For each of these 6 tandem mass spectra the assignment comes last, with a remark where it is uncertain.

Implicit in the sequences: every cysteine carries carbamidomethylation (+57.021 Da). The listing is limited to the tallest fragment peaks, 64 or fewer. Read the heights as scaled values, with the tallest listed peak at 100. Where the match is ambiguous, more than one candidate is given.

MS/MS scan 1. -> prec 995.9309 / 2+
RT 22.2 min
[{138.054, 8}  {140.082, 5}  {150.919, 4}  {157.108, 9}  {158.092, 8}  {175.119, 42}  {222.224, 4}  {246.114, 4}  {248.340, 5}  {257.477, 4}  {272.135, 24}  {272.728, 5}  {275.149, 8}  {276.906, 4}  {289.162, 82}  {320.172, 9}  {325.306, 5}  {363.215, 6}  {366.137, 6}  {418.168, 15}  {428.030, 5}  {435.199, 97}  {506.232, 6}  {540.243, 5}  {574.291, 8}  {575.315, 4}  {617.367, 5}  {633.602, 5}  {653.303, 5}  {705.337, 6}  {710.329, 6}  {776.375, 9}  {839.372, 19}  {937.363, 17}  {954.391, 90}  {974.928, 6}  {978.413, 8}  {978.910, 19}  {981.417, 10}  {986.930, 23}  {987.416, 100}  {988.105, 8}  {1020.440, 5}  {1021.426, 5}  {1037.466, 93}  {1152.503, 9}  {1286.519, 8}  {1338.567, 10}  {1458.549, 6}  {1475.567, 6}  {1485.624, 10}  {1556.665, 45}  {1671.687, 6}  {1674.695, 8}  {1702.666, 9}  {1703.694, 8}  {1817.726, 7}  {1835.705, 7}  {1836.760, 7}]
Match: RYDAFGEDSSSAMGVENR
Certainty: high, 99%
PTMs: none | Error: -0.7 ppm | Backbone bonds with an ion: 12 of 17
Labelled peaks:
[{138.054, 8} [?]  {140.082, 5} [?]  {150.919, 4} [?]  {157.108, 9} [y1-18]  {158.092, 8} [y1-17]  {175.119, 42} [y1]  {222.224, 4} [?]  {246.114, 4} [?]  {248.340, 5} [?]  {257.477, 4} [?]  {272.135, 24} [y2-17]  {272.728, 5} [?]  {275.149, 8} [?]  {276.906, 4} [?]  {289.162, 82} [y2]  {320.172, 9} [b2]  {325.306, 5} [?]  {363.215, 6} [?]  {366.137, 6} [?]  {418.168, 15} [b3-17]  {428.030, 5} [?]  {435.199, 97} [b3]  {506.232, 6} [b4]  {540.243, 5} [?]  {574.291, 8} [y5]  {575.315, 4} [?]  {617.367, 5} [?]  {633.602, 5} [?]  {653.303, 5} [b5]  {705.337, 6} [y6]  {710.329, 6} [b6]  {776.375, 9} [y7]  {839.372, 19} [b7]  {937.363, 17} [b8-17]  {954.391, 90} [b8]  {974.928, 6} [?]  {978.413, 8} [?]  {978.910, 19} [?]  {981.417, 10} [?]  {986.930, 23} [precursor-18^2]  {987.416, 100} [precursor-17^2]  {988.105, 8} [?]  {1020.440, 5} [y10-17]  {1021.426, 5} [?]  {1037.466, 93} [y10]  {1152.503, 9} [y11]  {1286.519, 8} [b12]  {1338.567, 10} [y13]  {1458.549, 6} [?]  {1475.567, 6} [?]  {1485.624, 10} [y14]  {1556.665, 45} [y15]  {1671.687, 6} [y16]  {1674.695, 8} [?]  {1702.666, 9} [?]  {1703.694, 8} [?]  {1817.726, 7} [y17-17]  {1835.705, 7} [?]  {1836.760, 7} [?]]

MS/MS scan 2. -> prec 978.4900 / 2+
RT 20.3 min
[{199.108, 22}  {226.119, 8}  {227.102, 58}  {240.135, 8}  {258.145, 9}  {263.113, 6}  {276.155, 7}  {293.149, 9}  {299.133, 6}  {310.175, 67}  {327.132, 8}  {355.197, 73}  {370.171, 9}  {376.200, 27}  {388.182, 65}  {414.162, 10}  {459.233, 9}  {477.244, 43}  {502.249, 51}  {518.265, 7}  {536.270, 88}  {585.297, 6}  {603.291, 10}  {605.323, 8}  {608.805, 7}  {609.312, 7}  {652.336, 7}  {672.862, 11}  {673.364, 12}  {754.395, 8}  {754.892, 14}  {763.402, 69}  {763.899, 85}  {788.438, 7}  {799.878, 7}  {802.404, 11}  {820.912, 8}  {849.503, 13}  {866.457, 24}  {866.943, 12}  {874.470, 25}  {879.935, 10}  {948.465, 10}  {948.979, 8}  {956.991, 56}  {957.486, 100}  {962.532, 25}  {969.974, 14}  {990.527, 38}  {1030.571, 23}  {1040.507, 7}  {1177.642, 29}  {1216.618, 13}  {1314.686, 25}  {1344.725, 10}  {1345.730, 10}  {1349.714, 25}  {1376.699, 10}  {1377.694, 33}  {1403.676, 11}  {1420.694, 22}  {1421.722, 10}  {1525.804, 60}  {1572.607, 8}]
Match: [Carbamyl]-SGKDPNHFRPAGLPEKY
Certainty: high, 99%
PTMs: carbamylation on the N-terminus | Error: +0.2 ppm | Backbone bonds with an ion: 8 of 16
Labelled peaks:
[{199.108, 22} [?]  {226.119, 8} [int(PAG)]  {227.102, 58} [?]  {240.135, 8} [?]  {258.145, 9} [?]  {263.113, 6} [?]  {276.155, 7} [?]  {293.149, 9} [y2-17]  {299.133, 6} [b3-17]  {310.175, 67} [y2]  {327.132, 8} [int(DPN)]  {355.197, 73} [int(PEK)]  {370.171, 9} [?]  {376.200, 27} [?]  {388.182, 65} [?]  {414.162, 10} [b4-17]  {459.233, 9} [?]  {477.244, 43} [?]  {502.249, 51} [?]  {518.265, 7} [y4-18]  {536.270, 88} [y4]  {585.297, 6} [?]  {603.291, 10} [?]  {605.323, 8} [?]  {608.805, 7} [?]  {609.312, 7} [?]  {652.336, 7} [int(PNHFR)]  {672.862, 11} [?]  {673.364, 12} [?]  {754.395, 8} [y13-18^2]  {754.892, 14} [y13-17^2]  {763.402, 69} [y13^2]  {763.899, 85} [y13^2+i]  {788.438, 7} [?]  {799.878, 7} [?]  {802.404, 11} [?]  {820.912, 8} [y14^2]  {849.503, 13} [?]  {866.457, 24} [?]  {866.943, 12} [?]  {874.470, 25} [y8]  {879.935, 10} [?]  {948.465, 10} [?]  {948.979, 8} [?]  {956.991, 56} [?]  {957.486, 100} [?]  {962.532, 25} [?]  {969.974, 14} [precursor-17^2]  {990.527, 38} [?]  {1030.571, 23} [y9]  {1040.507, 7} [?]  {1177.642, 29} [y10]  {1216.618, 13} [?]  {1314.686, 25} [y11]  {1344.725, 10} [?]  {1345.730, 10} [?]  {1349.714, 25} [?]  {1376.699, 10} [?]  {1377.694, 33} [?]  {1403.676, 11} [b13-17]  {1420.694, 22} [b13]  {1421.722, 10} [?]  {1525.804, 60} [y13]  {1572.607, 8} [?]]

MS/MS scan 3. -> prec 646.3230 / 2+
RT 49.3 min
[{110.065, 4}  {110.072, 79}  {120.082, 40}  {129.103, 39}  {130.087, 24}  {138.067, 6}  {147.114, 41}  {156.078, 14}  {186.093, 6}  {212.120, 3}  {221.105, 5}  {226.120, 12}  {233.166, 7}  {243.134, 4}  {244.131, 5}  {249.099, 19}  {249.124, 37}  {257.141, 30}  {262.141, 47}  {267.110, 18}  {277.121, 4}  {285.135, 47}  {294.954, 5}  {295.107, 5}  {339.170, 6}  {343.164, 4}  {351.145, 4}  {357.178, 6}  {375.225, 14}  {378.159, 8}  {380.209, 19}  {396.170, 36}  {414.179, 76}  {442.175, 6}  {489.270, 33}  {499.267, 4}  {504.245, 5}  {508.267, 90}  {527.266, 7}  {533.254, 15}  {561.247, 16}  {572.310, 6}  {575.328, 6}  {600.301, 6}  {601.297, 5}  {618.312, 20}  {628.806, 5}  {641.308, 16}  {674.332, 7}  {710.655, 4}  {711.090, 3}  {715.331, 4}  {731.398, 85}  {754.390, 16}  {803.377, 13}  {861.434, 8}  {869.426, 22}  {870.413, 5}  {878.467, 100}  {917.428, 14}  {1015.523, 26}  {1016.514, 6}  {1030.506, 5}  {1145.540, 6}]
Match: FEHFLENLDK
Certainty: high, 99%
PTMs: none | Error: +5.4 ppm | Backbone bonds with an ion: 8 of 9
Labelled peaks:
[{110.065, 4} [?]  {110.072, 79} [immonium H]  {120.082, 40} [immonium F]  {129.103, 39} [y1-18]  {130.087, 24} [y1-17]  {138.067, 6} [?]  {147.114, 41} [y1]  {156.078, 14} [?]  {186.093, 6} [?]  {212.120, 3} [?]  {221.105, 5} [?]  {226.120, 12} [?]  {233.166, 7} [?]  {243.134, 4} [int(LE)]  {244.131, 5} [y2-18]  {249.099, 19} [int(EH-18)]  {249.124, 37} [a2]  {257.141, 30} [int(HF-28)]  {262.141, 47} [y2]  {267.110, 18} [int(EH)]  {277.121, 4} [b2]  {285.135, 47} [int(HF)]  {294.954, 5} [?]  {295.107, 5} [?]  {339.170, 6} [int(LEN-18)]  {343.164, 4} [int(NLD)]  {351.145, 4} [?]  {357.178, 6} [int(LEN)]  {375.225, 14} [y3]  {378.159, 8} [?]  {380.209, 19} [?]  {396.170, 36} [b3-18]  {414.179, 76} [b3]  {442.175, 6} [?]  {489.270, 33} [y4]  {499.267, 4} [y8-18^2]  {504.245, 5} [int(FLEN)]  {508.267, 90} [y8^2]  {527.266, 7} [int(EHFL)]  {533.254, 15} [a4]  {561.247, 16} [b4]  {572.310, 6} [?]  {575.328, 6} [?]  {600.301, 6} [y5-18]  {601.297, 5} [?]  {618.312, 20} [y5]  {628.806, 5} [?]  {641.308, 16} [?]  {674.332, 7} [b5]  {710.655, 4} [?]  {711.090, 3} [?]  {715.331, 4} [?]  {731.398, 85} [y6]  {754.390, 16} [?]  {803.377, 13} [b6]  {861.434, 8} [y7-17]  {869.426, 22} [?]  {870.413, 5} [?]  {878.467, 100} [y7]  {917.428, 14} [b7]  {1015.523, 26} [y8]  {1016.514, 6} [?]  {1030.506, 5} [b8]  {1145.540, 6} [b9]]

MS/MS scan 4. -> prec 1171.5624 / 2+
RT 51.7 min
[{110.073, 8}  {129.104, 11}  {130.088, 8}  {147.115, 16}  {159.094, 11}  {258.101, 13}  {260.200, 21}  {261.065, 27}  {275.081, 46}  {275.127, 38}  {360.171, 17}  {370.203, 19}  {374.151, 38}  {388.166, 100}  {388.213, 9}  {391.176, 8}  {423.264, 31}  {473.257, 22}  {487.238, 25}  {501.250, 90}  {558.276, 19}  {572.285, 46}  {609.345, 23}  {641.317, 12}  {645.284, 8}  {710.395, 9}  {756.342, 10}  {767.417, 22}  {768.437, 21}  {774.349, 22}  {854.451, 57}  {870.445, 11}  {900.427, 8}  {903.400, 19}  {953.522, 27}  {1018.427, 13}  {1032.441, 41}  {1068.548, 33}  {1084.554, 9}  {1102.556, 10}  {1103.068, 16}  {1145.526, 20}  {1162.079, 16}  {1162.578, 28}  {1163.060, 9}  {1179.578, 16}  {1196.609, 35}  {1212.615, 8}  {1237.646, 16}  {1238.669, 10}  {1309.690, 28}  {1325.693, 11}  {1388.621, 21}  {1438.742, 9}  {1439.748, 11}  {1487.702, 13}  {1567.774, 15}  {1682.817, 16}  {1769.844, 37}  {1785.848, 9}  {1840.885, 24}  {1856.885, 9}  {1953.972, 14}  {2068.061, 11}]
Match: HHLLASDEEIQDVSGTWYLK isolated at M+1
Certainty: fairly high, 90%
PTMs: none | Backbone bonds with an ion: 19 of 19
Labelled peaks:
[{110.073, 8} [immonium H]  {129.104, 11} [y1-18]  {130.088, 8} [y1-17]  {147.115, 16} [y1]  {159.094, 11} [immonium W]  {258.101, 13} [?]  {260.200, 21} [y2]  {261.065, 27} [?]  {275.081, 46} [?]  {275.127, 38} [b2]  {360.171, 17} [?]  {370.203, 19} [b3-18]  {374.151, 38} [?]  {388.166, 100} [?]  {388.213, 9} [b3]  {391.176, 8} [?]  {423.264, 31} [y3]  {473.257, 22} [?]  {487.238, 25} [?]  {501.250, 90} [?]  {558.276, 19} [?]  {572.285, 46} [?]  {609.345, 23} [y4]  {641.317, 12} [?]  {645.284, 8} [?]  {710.395, 9} [y5]  {756.342, 10} [?]  {767.417, 22} [y6]  {768.437, 21} [?]  {774.349, 22} [?]  {854.451, 57} [y7]  {870.445, 11} [?]  {900.427, 8} [?]  {903.400, 19} [?]  {953.522, 27} [y8]  {1018.427, 13} [?]  {1032.441, 41} [?]  {1068.548, 33} [y9]  {1084.554, 9} [?]  {1102.556, 10} [y19^2]  {1103.068, 16} [?]  {1145.526, 20} [?]  {1162.079, 16} [precursor-18^2]  {1162.578, 28} [precursor-17^2]  {1163.060, 9} [?]  {1179.578, 16} [y10-17]  {1196.609, 35} [y10]  {1212.615, 8} [?]  {1237.646, 16} [?]  {1238.669, 10} [?]  {1309.690, 28} [y11]  {1325.693, 11} [?]  {1388.621, 21} [?]  {1438.742, 9} [y12]  {1439.748, 11} [y12+i]  {1487.702, 13} [?]  {1567.774, 15} [y13]  {1682.817, 16} [y14]  {1769.844, 37} [y15]  {1785.848, 9} [?]  {1840.885, 24} [y16]  {1856.885, 9} [?]  {1953.972, 14} [y17]  {2068.061, 11} [?]]

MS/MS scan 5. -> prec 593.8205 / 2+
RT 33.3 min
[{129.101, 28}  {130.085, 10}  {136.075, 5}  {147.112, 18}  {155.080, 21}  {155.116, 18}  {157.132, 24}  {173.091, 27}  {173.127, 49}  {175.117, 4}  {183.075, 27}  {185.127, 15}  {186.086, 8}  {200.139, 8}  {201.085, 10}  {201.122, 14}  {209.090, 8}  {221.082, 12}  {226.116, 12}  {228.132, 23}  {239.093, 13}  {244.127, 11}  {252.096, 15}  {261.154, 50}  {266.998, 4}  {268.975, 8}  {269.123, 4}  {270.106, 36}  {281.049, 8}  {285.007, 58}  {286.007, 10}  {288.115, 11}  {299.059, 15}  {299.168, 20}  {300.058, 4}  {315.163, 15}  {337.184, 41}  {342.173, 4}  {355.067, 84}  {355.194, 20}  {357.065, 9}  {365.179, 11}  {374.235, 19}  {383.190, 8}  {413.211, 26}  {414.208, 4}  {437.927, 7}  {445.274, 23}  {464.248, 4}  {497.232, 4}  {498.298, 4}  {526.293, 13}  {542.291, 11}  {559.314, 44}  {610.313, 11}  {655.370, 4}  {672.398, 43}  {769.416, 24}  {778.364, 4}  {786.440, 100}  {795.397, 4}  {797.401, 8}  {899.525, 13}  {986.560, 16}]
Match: EASINLNAINK
Certainty: high, 99%
PTMs: none | Error: -7.5 ppm | Backbone bonds with an ion: 9 of 10
Labelled peaks:
[{129.101, 28} [y1-18]  {130.085, 10} [y1-17]  {136.075, 5} [?]  {147.112, 18} [y1]  {155.080, 21} [?]  {155.116, 18} [?]  {157.132, 24} [int(AI-28)]  {173.091, 27} [a2]  {173.127, 49} [int(SI-28)]  {175.117, 4} [?]  {183.075, 27} [b2-18]  {185.127, 15} [int(AI)]  {186.086, 8} [int(NA)]  {200.139, 8} [int(IN-28)]  {201.085, 10} [b2]  {201.122, 14} [int(SI)]  {209.090, 8} [?]  {221.082, 12} [?]  {226.116, 12} [?]  {228.132, 23} [int(IN)]  {239.093, 13} [?]  {244.127, 11} [y2-17]  {252.096, 15} [?]  {261.154, 50} [y2]  {266.998, 4} [?]  {268.975, 8} [?]  {269.123, 4} [?]  {270.106, 36} [b3-18]  {281.049, 8} [?]  {285.007, 58} [?]  {286.007, 10} [?]  {288.115, 11} [b3]  {299.059, 15} [?]  {299.168, 20} [int(LNA)]  {300.058, 4} [?]  {315.163, 15} [int(SIN)]  {337.184, 41} [?]  {342.173, 4} [int(NLN)]  {355.067, 84} [?]  {355.194, 20} [?]  {357.065, 9} [?]  {365.179, 11} [?]  {374.235, 19} [y3]  {383.190, 8} [b4-18]  {413.211, 26} [int(NLNA)]  {414.208, 4} [?]  {437.927, 7} [?]  {445.274, 23} [y4]  {464.248, 4} [?]  {497.232, 4} [b5-18]  {498.298, 4} [?]  {526.293, 13} [?]  {542.291, 11} [y5-17]  {559.314, 44} [y5]  {610.313, 11} [b6-18]  {655.370, 4} [y6-17]  {672.398, 43} [y6]  {769.416, 24} [y7-17]  {778.364, 4} [?]  {786.440, 100} [y7]  {795.397, 4} [b8-18]  {797.401, 8} [?]  {899.525, 13} [y8]  {986.560, 16} [y9]]

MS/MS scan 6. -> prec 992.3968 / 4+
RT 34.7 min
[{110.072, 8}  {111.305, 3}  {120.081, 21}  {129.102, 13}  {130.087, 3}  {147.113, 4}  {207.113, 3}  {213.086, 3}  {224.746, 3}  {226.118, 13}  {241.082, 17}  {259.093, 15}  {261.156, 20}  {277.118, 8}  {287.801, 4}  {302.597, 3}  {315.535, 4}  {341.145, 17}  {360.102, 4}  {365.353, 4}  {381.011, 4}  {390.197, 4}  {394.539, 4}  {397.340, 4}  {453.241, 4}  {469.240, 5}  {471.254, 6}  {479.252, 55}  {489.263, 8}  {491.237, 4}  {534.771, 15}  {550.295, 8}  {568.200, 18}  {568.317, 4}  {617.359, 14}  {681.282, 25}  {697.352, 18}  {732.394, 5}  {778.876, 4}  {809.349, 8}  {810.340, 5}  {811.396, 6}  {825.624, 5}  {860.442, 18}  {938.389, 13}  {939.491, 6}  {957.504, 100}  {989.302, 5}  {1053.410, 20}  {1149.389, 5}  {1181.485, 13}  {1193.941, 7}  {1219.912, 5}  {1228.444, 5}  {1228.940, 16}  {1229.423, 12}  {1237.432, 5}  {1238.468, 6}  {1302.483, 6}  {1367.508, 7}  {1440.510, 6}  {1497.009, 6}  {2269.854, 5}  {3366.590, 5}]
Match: DEAHLQEDQ[Deamidated]GEEECFHDCSASFEEEPGADKVENK
Certainty: low, 60%
Not ruled out: DEAHLQEDQGEEECFHDCSASFEEEPGADKVENK isolated at M+1 (very low, 25%); anything else (very low, 15%)
Labelled peaks under the best match:
[{110.072, 8} [immonium H]  {111.305, 3} [?]  {120.081, 21} [immonium F]  {129.102, 13} [y1-18]  {130.087, 3} [y1-17]  {147.113, 4} [y1]  {207.113, 3} [?]  {213.086, 3} [?]  {224.746, 3} [?]  {226.118, 13} [int(PGA)]  {241.082, 17} [int(EE-18)]  {259.093, 15} [int(EE)]  {261.156, 20} [y2]  {277.118, 8} [int(FE)]  {287.801, 4} [?]  {302.597, 3} [?]  {315.535, 4} [?]  {341.145, 17} [int(PGAD)]  {360.102, 4} [?]  {365.353, 4} [?]  {381.011, 4} [?]  {390.197, 4} [y3]  {394.539, 4} [?]  {397.340, 4} [?]  {453.241, 4} [?]  {469.240, 5} [int(PGADK)]  {471.254, 6} [y4-18]  {479.252, 55} [y9^2]  {489.263, 8} [y4]  {491.237, 4} [?]  {534.771, 15} [y10-18^2]  {550.295, 8} [?]  {568.200, 18} [?]  {568.317, 4} [?]  {617.359, 14} [y5]  {681.282, 25} [?]  {697.352, 18} [?]  {732.394, 5} [y6]  {778.876, 4} [?]  {809.349, 8} [?]  {810.340, 5} [?]  {811.396, 6} [?]  {825.624, 5} [?]  {860.442, 18} [y8]  {938.389, 13} [b8]  {939.491, 6} [y9-18]  {957.504, 100} [y9]  {989.302, 5} [?]  {1053.410, 20} [?]  {1149.389, 5} [?]  {1181.485, 13} [?]  {1193.941, 7} [?]  {1219.912, 5} [?]  {1228.444, 5} [?]  {1228.940, 16} [?]  {1229.423, 12} [b21-18^2]  {1237.432, 5} [?]  {1238.468, 6} [b21^2]  {1302.483, 6} [?]  {1367.508, 7} [b23-18^2]  {1440.510, 6} [?]  {1497.009, 6} [b25-17^2]  {2269.854, 5} [?]  {3366.590, 5} [?]]

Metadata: Sample organism: Homo sapiens. MS/MS fragmentation: HCD.